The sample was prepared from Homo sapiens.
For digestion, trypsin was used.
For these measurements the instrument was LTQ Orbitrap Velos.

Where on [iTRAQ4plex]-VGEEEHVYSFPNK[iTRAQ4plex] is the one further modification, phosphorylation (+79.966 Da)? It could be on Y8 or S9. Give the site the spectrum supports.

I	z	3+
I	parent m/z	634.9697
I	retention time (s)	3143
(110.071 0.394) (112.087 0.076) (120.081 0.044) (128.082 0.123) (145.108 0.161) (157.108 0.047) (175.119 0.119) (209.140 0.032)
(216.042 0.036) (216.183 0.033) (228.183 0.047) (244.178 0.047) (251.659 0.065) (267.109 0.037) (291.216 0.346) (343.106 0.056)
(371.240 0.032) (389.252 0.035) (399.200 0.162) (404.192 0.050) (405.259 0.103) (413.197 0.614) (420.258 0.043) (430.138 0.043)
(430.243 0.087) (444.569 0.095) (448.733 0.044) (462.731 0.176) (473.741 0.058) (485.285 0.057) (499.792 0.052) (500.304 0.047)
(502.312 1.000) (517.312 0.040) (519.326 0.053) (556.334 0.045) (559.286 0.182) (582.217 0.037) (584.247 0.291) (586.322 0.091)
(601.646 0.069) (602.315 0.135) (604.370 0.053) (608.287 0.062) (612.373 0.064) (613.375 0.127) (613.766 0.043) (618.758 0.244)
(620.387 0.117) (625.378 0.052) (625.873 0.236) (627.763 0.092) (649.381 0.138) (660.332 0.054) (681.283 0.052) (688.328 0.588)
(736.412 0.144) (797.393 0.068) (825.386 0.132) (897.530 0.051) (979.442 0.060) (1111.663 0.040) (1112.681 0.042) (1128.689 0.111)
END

Ion evidence (b8++ at 584.247 and y5 at 736.412) fits Y8, not S9. Modified at Y8: [iTRAQ4plex]-VGEEEHVY[Phospho]SFPNK[iTRAQ4plex].

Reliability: 99%
Fragment assignments:
* 110.071 = imm(H)
* 120.081 = imm(F)
* 145.108 = intact tag
* 216.042 = imm(Y(ph))
* 216.183 = a1
* 244.178 = b1
* 251.659 = y3++
* 267.109 = internal-EH
* 291.216 = y1
* 343.106 = internal-VY[Phospho]
* 404.192 = b6-H2O++
* 405.259 = y2
* 413.197 = b6++
* 430.138 = internal-VY[Phospho]S
* 430.243 = b3
* 462.731 = b7++
* 485.285 = y3-NH3
* 502.312 = y3
* 559.286 = b4
* 584.247 = b8++
* 602.315 = prec-H3PO4+++
* 608.287 = y8++
* 618.758 = b9-H2O++
* 627.763 = b9++
* 649.381 = y4
* 660.332 = a5
* 688.328 = b5
* 736.412 = y5
* 797.393 = a6
* 825.386 = b6
* 979.442 = y6